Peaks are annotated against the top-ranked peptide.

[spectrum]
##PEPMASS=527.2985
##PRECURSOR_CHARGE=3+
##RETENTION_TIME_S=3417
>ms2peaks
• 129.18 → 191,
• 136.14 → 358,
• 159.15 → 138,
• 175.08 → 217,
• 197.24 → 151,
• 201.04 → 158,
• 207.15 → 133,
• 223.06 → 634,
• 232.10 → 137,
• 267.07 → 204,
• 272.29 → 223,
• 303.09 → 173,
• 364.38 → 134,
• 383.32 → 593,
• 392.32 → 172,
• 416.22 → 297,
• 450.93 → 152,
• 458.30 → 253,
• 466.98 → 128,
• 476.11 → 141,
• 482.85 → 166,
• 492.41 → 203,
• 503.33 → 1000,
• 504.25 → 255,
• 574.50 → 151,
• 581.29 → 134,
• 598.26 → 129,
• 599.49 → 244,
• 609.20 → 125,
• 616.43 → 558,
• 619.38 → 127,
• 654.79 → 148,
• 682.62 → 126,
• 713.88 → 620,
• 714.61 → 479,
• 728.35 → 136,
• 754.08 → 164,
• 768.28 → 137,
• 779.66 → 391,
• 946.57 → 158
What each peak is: 136.14 is Y immonium; 159.15 is b2+; 175.08 is y1+; 232.10 is y2+; 303.09 is y3+; 392.32 is b9-H2O++; 416.22 is y4+; 458.30 is a6+; 503.33 is y5+; 504.25 is y5+ iso1; 581.29 is b7-H2O+; 599.49 is b7+; 616.43 is y6+; 779.66 is y7+; 946.57 is b10-H2O+
Potential peptides:
1. GTKGAALTTYLSLAGR, probability 0.99
Mods: none | Molecular formula: C69H118N20O22 | Calculated mass: 1578.8730 Da | Error: +0.5 ppm | Intensity explained: 45% | From protein: Ribonuclease E (rne, A0AAX3WBP7) | Location: 378-393 | Taxon: Methylorubrum extorquens | Neutral mass: 1578.874 Da | Order taken from the database: G1-T2, K3-L7

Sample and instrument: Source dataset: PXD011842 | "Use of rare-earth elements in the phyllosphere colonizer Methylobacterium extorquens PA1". Origin (species): Methylorubrum extorquens PA1. Conditions of this sample: strain: PA1; material: bacterial cells. The proteins underwent trypsin digestion. Instrument used: Orbitrap Fusion. Fragmentation used: HCD. Fragment m/z values are accurate only to about 0.5.